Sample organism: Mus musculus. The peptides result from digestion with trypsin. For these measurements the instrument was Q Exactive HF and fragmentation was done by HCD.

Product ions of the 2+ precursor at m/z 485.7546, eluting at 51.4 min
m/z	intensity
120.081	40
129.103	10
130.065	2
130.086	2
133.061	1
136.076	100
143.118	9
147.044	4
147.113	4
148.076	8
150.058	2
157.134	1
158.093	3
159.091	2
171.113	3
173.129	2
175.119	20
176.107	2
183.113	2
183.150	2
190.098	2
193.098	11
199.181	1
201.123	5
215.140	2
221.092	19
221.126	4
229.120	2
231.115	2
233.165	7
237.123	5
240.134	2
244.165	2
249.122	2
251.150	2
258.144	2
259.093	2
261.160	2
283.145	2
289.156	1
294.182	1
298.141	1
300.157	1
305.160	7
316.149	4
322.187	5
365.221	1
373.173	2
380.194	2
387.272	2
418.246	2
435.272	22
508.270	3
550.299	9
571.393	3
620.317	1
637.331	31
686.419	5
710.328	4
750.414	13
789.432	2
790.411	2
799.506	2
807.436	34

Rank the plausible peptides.
#1 YGLSDLFR, 99%

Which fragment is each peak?
- y1+, 175.119
- y2+, 322.187
- y3+, 435.272
- y4+, 550.299
- y5+, 637.331
- y6+, 750.414
- y7+, 807.436
- b2+, 221.092
- y1-NH3+, 158.093
- y2-NH3+, 305.160
- y3-NH3+, 418.246
- y7-H2O+, 789.432
- y7-NH3+, 790.411
- a2+, 193.098
- internal-GL-CO, 143.118
- internal-GL, 171.113
- internal-LS-CO, 173.129
- internal-LS-H2O, 183.113
- internal-LS, 201.123
- internal-DL, 229.120
- internal-LF-CO, 233.165
- internal-GLS-H2O, 240.134
- internal-GLS, 258.144
- internal-LF, 261.160
- internal-LSD-H2O, 298.141
- internal-LSD, 316.149
- internal-GLSD, 373.173
- imm F, 120.081
- imm Y, 136.076

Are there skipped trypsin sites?
Missed sites: 0.

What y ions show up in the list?
y1, y2, y3, y4, y5, y6 and y7.

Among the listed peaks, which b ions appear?
b2.